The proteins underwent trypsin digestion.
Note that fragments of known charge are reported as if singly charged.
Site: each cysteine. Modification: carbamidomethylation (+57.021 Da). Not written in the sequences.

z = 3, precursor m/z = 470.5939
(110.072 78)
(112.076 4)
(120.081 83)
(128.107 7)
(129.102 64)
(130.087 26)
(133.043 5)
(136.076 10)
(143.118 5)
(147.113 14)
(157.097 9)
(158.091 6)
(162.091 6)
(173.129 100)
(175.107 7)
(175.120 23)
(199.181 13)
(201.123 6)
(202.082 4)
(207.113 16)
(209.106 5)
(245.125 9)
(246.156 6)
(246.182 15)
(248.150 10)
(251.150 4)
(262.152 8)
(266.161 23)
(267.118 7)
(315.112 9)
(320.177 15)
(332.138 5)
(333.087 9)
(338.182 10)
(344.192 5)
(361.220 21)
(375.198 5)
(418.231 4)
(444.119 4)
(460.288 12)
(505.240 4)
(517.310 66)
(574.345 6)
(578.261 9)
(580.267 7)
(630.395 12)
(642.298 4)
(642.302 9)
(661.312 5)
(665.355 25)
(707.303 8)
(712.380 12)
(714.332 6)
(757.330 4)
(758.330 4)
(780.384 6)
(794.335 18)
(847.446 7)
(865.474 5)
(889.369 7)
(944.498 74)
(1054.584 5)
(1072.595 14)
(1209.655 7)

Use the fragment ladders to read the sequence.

The precursor has m/z 470.5939 and charge 3+, which gives a neutral mass of 1408.760 Da.

We read the y series from the C-terminus, starting from water plus a proton (19.018):
y1 175.120: +156.102 = R
y2 262.152: +87.032 = S
y3 361.220: +99.068 = V
y4 460.288: +99.068 = V
y5 517.310: +57.022 = G
y6 630.395: +113.085 = L/I
y8 847.446: +217.051 = tentatively C(+57.02) + G, order unknown
y9 944.498: +97.052 = P
y10 1072.595: +128.097 = K
y11 1209.655: +137.060 = H
How far from the last y ion to MH+? 200.11 = tentatively L/I + S, or T + V, order unknown

Start at 1.007 (a proton) and follow the b series from the N-terminus:
b2 201.123: +200.116 = tentatively L/I + S, or T + V, order unknown
b3 338.182: +137.059 = H
b? 780.384: +442.202 = an unread stretch

That gives {200.116}HKP{217.051}LGVVSR; these steps do not settle the rest. Mass does not tell L from I, so L stands for either.

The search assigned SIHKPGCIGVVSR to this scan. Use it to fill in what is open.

Gap 200.116 -> SI (200.116)
Gap 217.051 -> GC(+57.02) (217.052)
Calculated mass 1408.761 Da; observed 1408.760 Da.

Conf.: 99%
Peak labels: 110.072 is immonium H | 129.102 is int(GV-CO) | 133.043 is immonium C(cam) | 157.097 is int(GV) | 158.091 is y1-NH3 | 173.129 is a2 | 175.120 is y1 | 201.123 is b2 | 245.125 is y2-NH3 | 251.150 is int(IH) | 262.152 is y2 | 266.161 is int(HK) | 315.112 is int(PGC) | 338.182 is b3 | 344.192 is y3-NH3 | 361.220 is y3 | 460.288 is y4 | 517.310 is y5 | 630.395 is y6 | 780.384 is b7 | 847.446 is y8 | 944.498 is y9 | 1054.584 is y10-H2O | 1072.595 is y10 | 1209.655 is y11